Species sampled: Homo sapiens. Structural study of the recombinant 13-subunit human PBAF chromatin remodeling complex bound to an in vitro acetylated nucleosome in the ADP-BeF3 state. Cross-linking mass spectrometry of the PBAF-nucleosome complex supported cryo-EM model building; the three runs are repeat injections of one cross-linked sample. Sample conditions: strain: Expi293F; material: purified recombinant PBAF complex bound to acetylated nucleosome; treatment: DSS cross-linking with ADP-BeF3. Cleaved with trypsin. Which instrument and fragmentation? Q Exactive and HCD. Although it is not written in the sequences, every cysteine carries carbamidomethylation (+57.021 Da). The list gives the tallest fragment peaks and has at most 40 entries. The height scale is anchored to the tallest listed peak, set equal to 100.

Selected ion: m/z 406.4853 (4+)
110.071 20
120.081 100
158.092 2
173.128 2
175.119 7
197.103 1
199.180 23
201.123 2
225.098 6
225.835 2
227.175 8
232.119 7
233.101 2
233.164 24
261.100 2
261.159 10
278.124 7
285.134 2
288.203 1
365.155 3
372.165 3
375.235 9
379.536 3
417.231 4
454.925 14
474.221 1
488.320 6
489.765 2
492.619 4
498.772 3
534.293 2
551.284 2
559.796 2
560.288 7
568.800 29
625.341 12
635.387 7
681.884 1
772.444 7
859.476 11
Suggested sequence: FLLLS(-h2o)AHSHFISLR - probable
Modifications: dehydration on S5
Elemental formula: C78H119N21O17
Calculated mass: 1621.9093 Da
Precursor mass error: +1.7 ppm
Intensity explained: 96%
Backbone bonds with an ion: 13 of 13
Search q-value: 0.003
Source protein: AT-rich interactive domain-containing protein 2 (ARID2, Q68CP9)
Organism: Homo sapiens
Order not shown by the fragments: none
Peak annotations:
- 120.081: immonium F
- 568.800: y10^2+
- 233.164: a2
- 199.180: internal LL-28
- 110.071: immonium H
- 454.925: y12^3+
- 625.341: y11^2+
- 859.476: y7
- 261.159: b2
- 375.235: y3
- 227.175: internal LL
- 772.444: y6
- 560.288: y10-17^2+
- 175.119: y1
- 635.387: y5
- 278.124: internal S(-h2o)AH
- 225.098: internal HS
- 488.320: y4
- 492.619: y13^3+
- 417.231: y11^3+
- 498.772: y8^2+
- 372.165: internal SHF
- 379.536: y10^3+
- 365.155: internal S(-h2o)AHS
- 173.128: internal IS-28
- 489.765: y8-18^2+
- 534.293: y9^2+
- 559.796: y10-18^2+
- 158.092: y1-17
- 285.134: internal HF
- 201.123: internal IS
- 681.884: y12^2+
- 197.103: internal HS-28
- 288.203: y2